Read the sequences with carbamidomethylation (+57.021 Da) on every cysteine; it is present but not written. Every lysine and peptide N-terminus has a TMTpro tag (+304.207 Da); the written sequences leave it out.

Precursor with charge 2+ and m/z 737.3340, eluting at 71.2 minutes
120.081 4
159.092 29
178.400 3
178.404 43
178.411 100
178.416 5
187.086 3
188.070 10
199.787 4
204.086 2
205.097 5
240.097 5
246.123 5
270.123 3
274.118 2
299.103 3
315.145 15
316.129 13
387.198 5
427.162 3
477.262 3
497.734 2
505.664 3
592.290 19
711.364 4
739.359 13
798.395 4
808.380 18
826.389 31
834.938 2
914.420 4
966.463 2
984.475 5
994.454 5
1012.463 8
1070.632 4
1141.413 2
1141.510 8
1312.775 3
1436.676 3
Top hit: GDDFSWEQW
Match confidence: very strong
Modified residues: only the fixed ones | Calculated mass: 1472.6533 Da | Error: +0.1 ppm | Stretches of unproven order: G1-D2
What each peak is: {"826.39": "b5", "159.09": "imm W", "592.29": "b3", "808.38": "b5-18", "315.15": "y2-18", "739.36": "b4", "316.13": "y2-17", "1012.46": "b6", "1141.51": "b7", "994.45": "b6-18", "984.48": "a6", "205.10": "y1", "798.40": "a5", "120.08": "imm F", "711.36": "a4", "187.09": "y1-18", "477.26": "b2"}

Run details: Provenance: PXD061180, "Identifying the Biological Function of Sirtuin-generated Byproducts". Taxonomy: Homo sapiens. Experimental condition: strain: HCT116; material: cell lysate; extract: soluble fraction after 48-58 °C heat gradient; multiplexed treatments: water control, O-acetyl-ADP-ribose, ADP-ribose, nicotinamide, NAD, AMP (1 mM each). Enzyme: trypsin. The instrument in this experiment was Orbitrap Fusion Lumos; ions were fragmented by HCD.